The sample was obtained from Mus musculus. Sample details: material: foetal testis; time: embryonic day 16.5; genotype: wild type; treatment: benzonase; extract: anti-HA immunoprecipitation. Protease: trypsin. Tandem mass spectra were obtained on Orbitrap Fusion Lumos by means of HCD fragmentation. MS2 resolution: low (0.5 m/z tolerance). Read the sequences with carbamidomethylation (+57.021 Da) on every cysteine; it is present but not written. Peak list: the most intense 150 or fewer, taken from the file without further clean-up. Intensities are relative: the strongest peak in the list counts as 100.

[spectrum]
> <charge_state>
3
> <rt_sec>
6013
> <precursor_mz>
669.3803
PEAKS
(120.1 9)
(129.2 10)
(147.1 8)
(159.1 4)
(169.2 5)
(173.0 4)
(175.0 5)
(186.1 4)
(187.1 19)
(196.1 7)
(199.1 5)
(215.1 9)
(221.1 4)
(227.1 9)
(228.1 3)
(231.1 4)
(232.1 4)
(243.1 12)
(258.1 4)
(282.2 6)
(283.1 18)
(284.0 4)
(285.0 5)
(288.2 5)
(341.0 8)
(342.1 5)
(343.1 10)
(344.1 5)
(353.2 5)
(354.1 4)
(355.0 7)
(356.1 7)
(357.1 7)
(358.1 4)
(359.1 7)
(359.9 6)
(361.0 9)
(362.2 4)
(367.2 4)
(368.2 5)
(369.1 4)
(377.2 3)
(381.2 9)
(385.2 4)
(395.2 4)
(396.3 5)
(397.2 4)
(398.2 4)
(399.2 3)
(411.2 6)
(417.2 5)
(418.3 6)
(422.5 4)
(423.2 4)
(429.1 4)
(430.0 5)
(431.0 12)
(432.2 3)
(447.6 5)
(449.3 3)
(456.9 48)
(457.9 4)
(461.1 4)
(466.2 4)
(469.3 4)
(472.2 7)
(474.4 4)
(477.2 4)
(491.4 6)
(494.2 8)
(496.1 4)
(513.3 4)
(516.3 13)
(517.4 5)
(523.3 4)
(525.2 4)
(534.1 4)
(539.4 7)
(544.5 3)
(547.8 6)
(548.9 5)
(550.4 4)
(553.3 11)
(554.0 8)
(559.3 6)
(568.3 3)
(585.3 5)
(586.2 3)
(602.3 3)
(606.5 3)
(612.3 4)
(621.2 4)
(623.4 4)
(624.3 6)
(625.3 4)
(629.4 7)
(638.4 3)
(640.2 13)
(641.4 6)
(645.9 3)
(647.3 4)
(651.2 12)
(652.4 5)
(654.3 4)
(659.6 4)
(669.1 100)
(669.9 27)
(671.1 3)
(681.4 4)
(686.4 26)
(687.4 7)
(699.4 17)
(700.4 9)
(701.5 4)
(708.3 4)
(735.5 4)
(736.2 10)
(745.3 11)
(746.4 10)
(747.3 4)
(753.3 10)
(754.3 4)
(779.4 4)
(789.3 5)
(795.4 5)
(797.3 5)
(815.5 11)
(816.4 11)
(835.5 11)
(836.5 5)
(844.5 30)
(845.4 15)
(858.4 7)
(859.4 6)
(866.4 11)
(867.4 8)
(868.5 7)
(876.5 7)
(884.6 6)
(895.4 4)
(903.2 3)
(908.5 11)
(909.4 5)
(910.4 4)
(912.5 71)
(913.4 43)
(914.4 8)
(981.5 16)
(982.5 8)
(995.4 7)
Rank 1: GKGLTEIPANLPEGIVEIR
P(correct): 0.99
Alternative assignments: none close
Mods: none | Monoisotopic mass: 2005.1208 Da | Explained intensity: 28% | Taxon: Mus musculus | Measured neutral mass: 2005.119 Da | Residues whose order the peaks leave open: G1-K2, T5-I7, P8-N10
What each peak is:
175.0 y1
186.1 b2
215.1 a3
243.1 b3
288.2 y2
356.1 b4
417.2 y3
456.9 y8++
491.4 b10++
516.3 y4
517.4 y4 M+1
547.8 b11++
568.3 b6-H2O
629.4 y5
686.4 y6
687.4 y6 M+1
699.4 b7
700.4 b7 M+1
815.5 y7
912.5 y8
913.4 y8 M+1
981.5 b10
982.5 b10 M+1